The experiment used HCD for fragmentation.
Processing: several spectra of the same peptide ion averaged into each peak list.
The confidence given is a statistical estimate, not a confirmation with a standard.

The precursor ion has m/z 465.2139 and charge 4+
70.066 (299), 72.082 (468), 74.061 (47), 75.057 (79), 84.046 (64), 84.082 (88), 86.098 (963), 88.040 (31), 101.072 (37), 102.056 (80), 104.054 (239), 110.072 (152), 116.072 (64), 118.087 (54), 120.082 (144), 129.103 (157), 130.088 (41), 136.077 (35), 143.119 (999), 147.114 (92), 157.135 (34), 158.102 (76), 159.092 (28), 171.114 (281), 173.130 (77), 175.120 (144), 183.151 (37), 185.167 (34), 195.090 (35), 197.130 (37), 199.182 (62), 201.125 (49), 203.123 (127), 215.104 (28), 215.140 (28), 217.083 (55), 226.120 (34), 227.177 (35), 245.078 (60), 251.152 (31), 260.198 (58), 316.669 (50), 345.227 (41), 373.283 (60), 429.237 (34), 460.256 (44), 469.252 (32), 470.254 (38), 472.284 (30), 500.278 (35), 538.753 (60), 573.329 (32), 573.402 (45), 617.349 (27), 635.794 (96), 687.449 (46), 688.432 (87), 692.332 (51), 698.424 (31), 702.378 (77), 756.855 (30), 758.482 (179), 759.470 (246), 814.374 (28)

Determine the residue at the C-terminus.
Arginine (R)

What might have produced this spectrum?
MVDELGHWEEWRDR
Confidence in the match: high

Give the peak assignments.
V immonium (72.082), E-H2O immonium (84.046), L/I immonium (86.098), D immonium (88.040), E immonium (102.056), M immonium (104.054), H immonium (110.072), W immonium (159.092), y1 (175.120), a2 (203.123), y4++ (316.669), y7++ (538.753), y9++ (635.794), y10++ (692.332), y11++ (756.855), y12++ (814.374)

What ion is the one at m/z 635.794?
The ion y9++ accounts for m/z 635.794: the last 9 residues (GHWEEWRDR), charge 2+.

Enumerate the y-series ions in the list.
y1, y4, y7, y9, y10, y11 and y12.

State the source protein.
Uncharacterized electron transport protein YkgF (ykgF, P77536), residues 41 to 54.